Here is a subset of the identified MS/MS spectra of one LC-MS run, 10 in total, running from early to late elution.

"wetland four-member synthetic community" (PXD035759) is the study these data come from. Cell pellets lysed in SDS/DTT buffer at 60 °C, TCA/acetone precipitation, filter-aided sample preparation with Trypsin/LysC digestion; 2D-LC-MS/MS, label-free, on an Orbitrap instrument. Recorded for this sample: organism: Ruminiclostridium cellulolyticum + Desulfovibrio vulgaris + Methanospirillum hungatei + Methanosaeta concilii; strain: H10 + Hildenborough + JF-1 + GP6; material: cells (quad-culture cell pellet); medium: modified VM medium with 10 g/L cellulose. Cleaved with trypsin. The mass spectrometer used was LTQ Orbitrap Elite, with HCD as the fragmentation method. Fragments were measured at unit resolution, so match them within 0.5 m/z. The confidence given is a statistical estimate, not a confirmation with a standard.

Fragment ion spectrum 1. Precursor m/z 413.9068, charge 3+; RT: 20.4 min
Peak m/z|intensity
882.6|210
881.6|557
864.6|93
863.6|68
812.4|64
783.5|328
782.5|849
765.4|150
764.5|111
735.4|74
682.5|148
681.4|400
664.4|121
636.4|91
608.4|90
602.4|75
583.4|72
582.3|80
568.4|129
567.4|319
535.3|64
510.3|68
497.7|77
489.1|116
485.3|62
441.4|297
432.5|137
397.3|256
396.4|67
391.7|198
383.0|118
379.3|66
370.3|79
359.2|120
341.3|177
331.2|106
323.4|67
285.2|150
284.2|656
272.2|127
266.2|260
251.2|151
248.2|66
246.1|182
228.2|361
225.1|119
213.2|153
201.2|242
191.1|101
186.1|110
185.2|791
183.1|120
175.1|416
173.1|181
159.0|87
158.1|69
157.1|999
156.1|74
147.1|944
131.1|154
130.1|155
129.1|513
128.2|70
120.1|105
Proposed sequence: SSAIVTNGLIHK (0.99)
Peak identities:
y2	284.2
y3	397.3
y4	510.3
y5	567.4
y6	681.4
y7	782.5
y7²⁺	391.7
y8	881.6
y8²⁺	441.4
y9²⁺	497.7
b2	175.1
b3	246.1
b4	359.2
y1-H2O	129.1
y2-H2O	266.2
y6-NH3	664.4
y7-H2O	764.5
y7-NH3	765.4
y8-H2O	863.6
b2-H2O	157.1
a4	331.2
y1 or a2	147.1
b3-H2O or y6³⁺	228.2
y6²⁺ or b4-H2O	341.3
y5 isotope	568.4
y6 isotope	682.5
y7 isotope	783.5
y8 isotope	882.6

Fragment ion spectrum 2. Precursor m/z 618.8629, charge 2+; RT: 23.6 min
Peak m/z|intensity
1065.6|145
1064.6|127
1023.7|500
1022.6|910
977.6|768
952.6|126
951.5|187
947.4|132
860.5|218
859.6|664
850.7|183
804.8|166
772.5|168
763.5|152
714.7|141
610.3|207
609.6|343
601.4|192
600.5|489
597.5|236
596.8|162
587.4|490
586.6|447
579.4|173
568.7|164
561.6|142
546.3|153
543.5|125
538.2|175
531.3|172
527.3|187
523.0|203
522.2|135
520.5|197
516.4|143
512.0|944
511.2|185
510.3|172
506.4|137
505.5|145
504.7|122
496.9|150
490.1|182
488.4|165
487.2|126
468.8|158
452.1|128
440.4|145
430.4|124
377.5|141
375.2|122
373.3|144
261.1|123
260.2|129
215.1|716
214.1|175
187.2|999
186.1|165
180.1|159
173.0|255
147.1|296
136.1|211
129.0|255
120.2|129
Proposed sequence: TLYSGDKVILK (0.99)
Peak identities:
y1	147.1
y2	260.2
y3	373.3
y5	600.5
y7	772.5
y8	859.6
y8²⁺	430.4
y9	1022.6
y9²⁺	512.0
b2	215.1
b5	522.2
b9	977.6
a2	187.2
parent-H2O²⁺	609.6
imm Y	136.1
y5 isotope	601.4
y8 isotope	860.5
y9 isotope	1023.7

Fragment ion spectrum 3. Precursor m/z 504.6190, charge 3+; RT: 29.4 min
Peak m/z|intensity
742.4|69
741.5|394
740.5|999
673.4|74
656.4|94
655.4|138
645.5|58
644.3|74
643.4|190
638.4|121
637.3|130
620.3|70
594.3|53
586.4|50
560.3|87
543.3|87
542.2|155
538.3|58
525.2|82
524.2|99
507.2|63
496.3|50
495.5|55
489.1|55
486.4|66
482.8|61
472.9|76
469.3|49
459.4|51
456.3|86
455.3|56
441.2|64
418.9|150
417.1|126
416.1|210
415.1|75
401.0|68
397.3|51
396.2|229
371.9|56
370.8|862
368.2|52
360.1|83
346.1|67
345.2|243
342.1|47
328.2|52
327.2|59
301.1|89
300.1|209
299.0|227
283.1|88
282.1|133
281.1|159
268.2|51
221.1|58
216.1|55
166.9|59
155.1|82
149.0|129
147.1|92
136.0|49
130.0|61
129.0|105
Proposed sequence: TNGSVTIVPGIQPTK (0.99)
Peak identities:
y1	147.1
y3	345.2
y5	586.4
y6	643.4
y7	740.5
y7²⁺	370.8
y12²⁺	620.3
b2	216.1
b4	360.1
b5	459.4
b6	560.3
b7	673.4
y3-H2O	327.2
y4-NH3	456.3
b6-H2O	542.2
b7-H2O	655.4
y6 isotope	644.3
y7 isotope	741.5

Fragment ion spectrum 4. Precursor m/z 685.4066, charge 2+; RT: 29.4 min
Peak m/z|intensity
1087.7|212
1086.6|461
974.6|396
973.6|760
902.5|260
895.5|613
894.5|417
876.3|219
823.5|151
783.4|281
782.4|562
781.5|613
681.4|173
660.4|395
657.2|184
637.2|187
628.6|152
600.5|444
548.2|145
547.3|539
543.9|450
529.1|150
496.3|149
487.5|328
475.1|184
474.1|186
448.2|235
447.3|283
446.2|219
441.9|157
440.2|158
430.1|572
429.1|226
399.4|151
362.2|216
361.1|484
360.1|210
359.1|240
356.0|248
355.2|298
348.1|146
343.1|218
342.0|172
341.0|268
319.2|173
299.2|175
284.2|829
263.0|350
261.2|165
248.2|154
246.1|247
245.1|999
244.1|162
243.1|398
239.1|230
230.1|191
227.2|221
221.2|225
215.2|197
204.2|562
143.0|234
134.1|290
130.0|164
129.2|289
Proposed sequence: GLIIANKIVEDGK (0.99)
Peak identities:
y2	204.2
y3	319.2
y5	547.3
y6	660.4
y8	902.5
y9	973.6
y9²⁺	487.5
y10	1086.6
y10²⁺	543.9
y11²⁺	600.5
y12²⁺	657.2
b3	284.2
b8	823.5
y1-H2O	129.2
y5 isotope	548.2
y9 isotope	974.6
y10 isotope	1087.7

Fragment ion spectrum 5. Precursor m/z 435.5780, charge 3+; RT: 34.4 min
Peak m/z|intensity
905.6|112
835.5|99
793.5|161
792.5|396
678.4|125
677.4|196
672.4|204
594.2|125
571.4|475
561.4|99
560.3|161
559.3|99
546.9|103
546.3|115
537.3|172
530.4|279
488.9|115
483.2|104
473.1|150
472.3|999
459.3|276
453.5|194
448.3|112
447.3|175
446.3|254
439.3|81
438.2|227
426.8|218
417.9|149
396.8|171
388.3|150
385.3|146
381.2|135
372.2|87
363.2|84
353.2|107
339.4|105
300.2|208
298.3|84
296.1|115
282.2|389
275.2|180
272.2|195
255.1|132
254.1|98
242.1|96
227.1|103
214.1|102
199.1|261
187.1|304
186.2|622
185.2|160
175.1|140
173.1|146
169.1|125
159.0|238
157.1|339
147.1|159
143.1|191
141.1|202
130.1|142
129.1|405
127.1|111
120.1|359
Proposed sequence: NVDALDFAALKK (0.99)
Peak identities:
y1	147.1
y2	275.2
y3	388.3
y4	459.3
y5	530.4
y6	677.4
y6²⁺	339.4
y7	792.5
y7²⁺	396.8
y8	905.6
y8²⁺	453.5
y9²⁺	488.9
y10²⁺	546.3
b2	214.1
y1-H2O	129.1
a2	186.2
a4	372.2
imm F	120.1
y7 isotope	793.5

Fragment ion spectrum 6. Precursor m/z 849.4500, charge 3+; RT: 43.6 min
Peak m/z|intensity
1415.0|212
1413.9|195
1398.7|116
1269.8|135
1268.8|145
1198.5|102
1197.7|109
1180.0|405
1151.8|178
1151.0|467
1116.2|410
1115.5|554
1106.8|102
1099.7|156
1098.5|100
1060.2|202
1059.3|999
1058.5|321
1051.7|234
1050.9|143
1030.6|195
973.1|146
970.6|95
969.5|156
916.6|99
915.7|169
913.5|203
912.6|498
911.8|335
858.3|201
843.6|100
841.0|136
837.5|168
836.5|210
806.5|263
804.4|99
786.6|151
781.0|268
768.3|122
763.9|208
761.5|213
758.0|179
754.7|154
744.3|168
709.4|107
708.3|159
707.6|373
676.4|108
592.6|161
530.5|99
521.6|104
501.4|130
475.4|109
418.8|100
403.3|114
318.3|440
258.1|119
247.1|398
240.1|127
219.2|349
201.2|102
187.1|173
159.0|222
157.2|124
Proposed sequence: FVALGDNDTVTPAADGKSVTIVLDK (0.90)
Peak identities:
y10²⁺	530.5
y14	1413.9
y14²⁺	707.6
y15²⁺	758.0
y17²⁺	858.3
y18²⁺	915.7
y21²⁺	1058.5
y23²⁺	1151.0
b2	247.1
b3	318.3
b15²⁺	744.3
b16-H2O²⁺	763.9
a2	219.2
a4	403.3
a8	804.4
y22²⁺ or b11-H2O	1115.5
parent-H2O³⁺	843.6
y14 isotope	1415.0

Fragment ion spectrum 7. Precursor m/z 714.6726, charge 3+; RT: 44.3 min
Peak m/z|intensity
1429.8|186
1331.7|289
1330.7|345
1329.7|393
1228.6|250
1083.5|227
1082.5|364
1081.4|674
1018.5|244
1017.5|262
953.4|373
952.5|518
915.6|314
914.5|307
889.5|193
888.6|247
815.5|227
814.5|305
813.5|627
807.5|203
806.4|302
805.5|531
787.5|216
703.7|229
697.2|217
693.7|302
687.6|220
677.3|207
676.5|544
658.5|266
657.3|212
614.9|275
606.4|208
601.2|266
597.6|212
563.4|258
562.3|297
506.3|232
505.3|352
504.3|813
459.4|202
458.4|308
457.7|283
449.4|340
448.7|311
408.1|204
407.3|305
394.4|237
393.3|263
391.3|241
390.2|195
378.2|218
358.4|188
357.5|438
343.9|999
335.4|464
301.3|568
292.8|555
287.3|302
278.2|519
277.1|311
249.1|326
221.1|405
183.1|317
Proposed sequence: M(ox)NKNPIVTFEM(ox)ENGNIMK (0.99)
Peak identities:
y2	278.2
y3	391.3
y5	562.3
y6	676.5
y7	805.5
y8	952.5
y9	1081.4
y10	1228.6
y10²⁺	614.9
y11	1329.7
b3	390.2
b4	504.3
b5	601.2
b5²⁺	301.3
b7	813.5
b7²⁺	407.3
b8	914.5
b8²⁺	457.7
y7-H2O	787.5
y6 isotope	677.3
y7 isotope	806.4
b7 isotope	814.5
y8 isotope	953.4
y9 isotope	1082.5
y11 isotope	1330.7

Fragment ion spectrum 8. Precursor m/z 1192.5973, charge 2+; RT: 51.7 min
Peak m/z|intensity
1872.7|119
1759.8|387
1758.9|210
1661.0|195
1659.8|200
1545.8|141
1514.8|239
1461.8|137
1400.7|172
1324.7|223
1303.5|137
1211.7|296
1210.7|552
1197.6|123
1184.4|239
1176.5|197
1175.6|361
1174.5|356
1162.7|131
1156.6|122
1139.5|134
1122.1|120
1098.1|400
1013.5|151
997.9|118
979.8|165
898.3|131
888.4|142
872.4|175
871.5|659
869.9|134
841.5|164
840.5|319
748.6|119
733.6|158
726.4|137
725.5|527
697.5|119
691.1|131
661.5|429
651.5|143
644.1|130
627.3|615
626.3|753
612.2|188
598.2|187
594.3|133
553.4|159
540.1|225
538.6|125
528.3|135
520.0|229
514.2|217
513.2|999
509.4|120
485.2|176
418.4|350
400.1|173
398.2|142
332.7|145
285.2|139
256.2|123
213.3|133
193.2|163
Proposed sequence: DIFHIVDGYNPQNPIQDGTIK (0.90)
Peak identities:
y4	418.4
y6	661.5
y8	871.5
y11	1210.7
y12	1324.7
y15	1659.8
y16	1758.9
b4	513.2
b5	626.3
b6	725.5
b7	840.5
b10	1174.5
b10-H2O	1156.6
a6	697.5
b4 isotope	514.2
b6 isotope	726.4
b7 isotope	841.5
y8 isotope	872.4
y11 isotope	1211.7
y15 isotope	1661.0

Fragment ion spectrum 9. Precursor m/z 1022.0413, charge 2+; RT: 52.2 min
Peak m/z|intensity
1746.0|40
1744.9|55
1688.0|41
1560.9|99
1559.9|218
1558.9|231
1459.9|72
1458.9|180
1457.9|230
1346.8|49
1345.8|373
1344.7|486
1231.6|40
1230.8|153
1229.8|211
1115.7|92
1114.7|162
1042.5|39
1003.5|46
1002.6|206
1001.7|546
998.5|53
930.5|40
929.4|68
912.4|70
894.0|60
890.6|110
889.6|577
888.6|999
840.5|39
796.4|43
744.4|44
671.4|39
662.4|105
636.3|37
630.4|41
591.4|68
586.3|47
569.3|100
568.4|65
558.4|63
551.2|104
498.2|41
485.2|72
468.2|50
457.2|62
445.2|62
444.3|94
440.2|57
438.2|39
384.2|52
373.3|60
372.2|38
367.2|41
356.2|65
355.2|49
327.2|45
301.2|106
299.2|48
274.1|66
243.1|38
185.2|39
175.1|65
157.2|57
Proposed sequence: LANGETLDDILPEAFAVVR (0.99)
Peak identities:
y1	175.1
y2	274.1
y3	373.3
y4	444.3
y5	591.4
y6	662.4
y8	888.6
y9	1001.7
y10	1114.7
y11	1229.8
y12	1344.7
y13	1457.9
y14	1558.9
y15	1688.0
y16	1744.9
b2	185.2
b3	299.2
b5	485.2
b6	586.3
b9	929.4
b10	1042.5
y3-H2O	355.2
b5-NH3	468.2
b6-H2O	568.4
b6-NH3	569.3
b8-H2O	796.4
b9-NH3	912.4
a5	457.2
a6	558.4
a7	671.4
y8 isotope	889.6
b9 isotope	930.5
y9 isotope	1002.6
y10 isotope	1115.7
y11 isotope	1230.8
y12 isotope	1345.8
y13 isotope	1458.9
y14 isotope	1559.9
y16 isotope	1746.0

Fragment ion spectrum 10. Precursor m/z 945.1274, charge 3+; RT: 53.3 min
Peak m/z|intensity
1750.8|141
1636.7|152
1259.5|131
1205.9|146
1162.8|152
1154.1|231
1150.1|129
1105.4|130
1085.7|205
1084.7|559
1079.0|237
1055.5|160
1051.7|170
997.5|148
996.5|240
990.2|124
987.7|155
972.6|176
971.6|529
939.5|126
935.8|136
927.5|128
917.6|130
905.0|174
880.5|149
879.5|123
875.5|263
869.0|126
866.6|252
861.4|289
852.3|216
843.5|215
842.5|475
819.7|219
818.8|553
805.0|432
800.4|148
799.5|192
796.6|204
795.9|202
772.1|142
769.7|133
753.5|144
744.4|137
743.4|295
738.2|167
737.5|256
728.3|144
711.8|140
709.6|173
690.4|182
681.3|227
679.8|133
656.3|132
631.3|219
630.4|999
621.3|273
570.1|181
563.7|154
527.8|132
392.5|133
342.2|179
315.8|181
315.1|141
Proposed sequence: LTFGDENTHEDVDYILEVIPQMVR (0.90)
Peak identities:
y5	630.4
y5²⁺	315.8
y6	743.4
y7	842.5
y8	971.6
y9	1084.7
b11	1259.5
b12²⁺	679.8
b13²⁺	737.5
b14	1636.7
b14²⁺	818.8
b15²⁺	875.5
b17²⁺	996.5
b8-NH3	861.4
b13-H2O²⁺	728.3
b15-H2O²⁺	866.6
b17-H2O²⁺	987.7
parent-H2O³⁺	939.5
y5 isotope	631.3
y6 isotope	744.4
y7 isotope	843.5
y8 isotope	972.6
y9 isotope	1085.7